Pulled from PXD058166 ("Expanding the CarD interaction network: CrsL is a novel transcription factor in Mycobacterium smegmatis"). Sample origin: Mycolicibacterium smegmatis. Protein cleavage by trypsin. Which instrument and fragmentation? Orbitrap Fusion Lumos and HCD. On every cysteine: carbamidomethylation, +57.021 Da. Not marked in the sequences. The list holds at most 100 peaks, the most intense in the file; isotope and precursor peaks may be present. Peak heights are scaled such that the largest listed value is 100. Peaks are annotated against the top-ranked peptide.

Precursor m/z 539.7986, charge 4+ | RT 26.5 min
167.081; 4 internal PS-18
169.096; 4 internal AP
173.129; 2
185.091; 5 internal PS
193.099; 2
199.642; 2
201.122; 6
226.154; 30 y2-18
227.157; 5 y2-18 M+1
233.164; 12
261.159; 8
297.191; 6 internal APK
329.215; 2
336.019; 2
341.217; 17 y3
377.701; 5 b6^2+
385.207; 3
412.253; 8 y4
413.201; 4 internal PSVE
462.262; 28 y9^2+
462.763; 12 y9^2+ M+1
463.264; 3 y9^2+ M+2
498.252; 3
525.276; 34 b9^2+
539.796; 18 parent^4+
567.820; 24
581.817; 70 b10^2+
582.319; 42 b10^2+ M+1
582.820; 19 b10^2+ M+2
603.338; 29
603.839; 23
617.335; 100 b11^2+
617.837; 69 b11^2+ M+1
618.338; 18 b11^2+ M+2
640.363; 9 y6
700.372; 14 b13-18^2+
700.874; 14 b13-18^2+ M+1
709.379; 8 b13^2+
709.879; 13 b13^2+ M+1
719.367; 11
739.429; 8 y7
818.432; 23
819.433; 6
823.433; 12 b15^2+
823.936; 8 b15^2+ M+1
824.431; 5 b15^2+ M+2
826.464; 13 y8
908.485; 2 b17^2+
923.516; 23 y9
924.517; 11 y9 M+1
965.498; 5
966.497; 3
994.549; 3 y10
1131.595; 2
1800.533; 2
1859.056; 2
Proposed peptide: RSRPQEPPTLAPSVEVAPKP (confident, 99%)
PTMs: none
Elemental formula: C95H158N28O29
Calculated mass: 2155.1750 Da
Error: -4.5 ppm
Matched intensity: 79%
Cleavages seen: 10 of 19
Protein's organism: Mycolicibacterium smegmatis
Observed mass: 2155.165 Da